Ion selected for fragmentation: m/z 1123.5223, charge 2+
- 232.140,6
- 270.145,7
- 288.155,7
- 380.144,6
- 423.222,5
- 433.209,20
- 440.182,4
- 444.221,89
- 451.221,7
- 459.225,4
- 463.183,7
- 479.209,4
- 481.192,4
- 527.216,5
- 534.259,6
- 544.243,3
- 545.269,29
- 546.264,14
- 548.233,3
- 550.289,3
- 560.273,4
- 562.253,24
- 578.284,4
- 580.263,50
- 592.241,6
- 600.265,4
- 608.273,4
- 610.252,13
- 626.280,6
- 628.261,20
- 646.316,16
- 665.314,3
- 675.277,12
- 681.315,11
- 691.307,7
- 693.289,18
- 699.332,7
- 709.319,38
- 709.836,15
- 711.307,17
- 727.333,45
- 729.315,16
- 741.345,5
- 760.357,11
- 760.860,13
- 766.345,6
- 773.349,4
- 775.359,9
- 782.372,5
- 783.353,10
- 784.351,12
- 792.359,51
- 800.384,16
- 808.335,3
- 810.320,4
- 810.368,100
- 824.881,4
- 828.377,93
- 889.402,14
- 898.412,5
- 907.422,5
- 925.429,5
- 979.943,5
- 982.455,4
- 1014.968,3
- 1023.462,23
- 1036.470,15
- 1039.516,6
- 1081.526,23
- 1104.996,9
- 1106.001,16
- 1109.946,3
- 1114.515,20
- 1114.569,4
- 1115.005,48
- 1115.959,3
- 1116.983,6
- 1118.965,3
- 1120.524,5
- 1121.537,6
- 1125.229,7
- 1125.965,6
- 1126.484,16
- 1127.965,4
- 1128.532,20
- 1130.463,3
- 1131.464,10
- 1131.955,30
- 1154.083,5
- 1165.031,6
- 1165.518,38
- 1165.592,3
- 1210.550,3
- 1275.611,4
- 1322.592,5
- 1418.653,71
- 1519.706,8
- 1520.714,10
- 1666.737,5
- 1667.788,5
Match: unknown
Observed mass: 2245.030 Da

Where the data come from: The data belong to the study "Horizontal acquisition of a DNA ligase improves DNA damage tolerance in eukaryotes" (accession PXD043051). Derived from Adineta vaga. The enzyme used for digestion was trypsin. Measured on timsTOF Pro.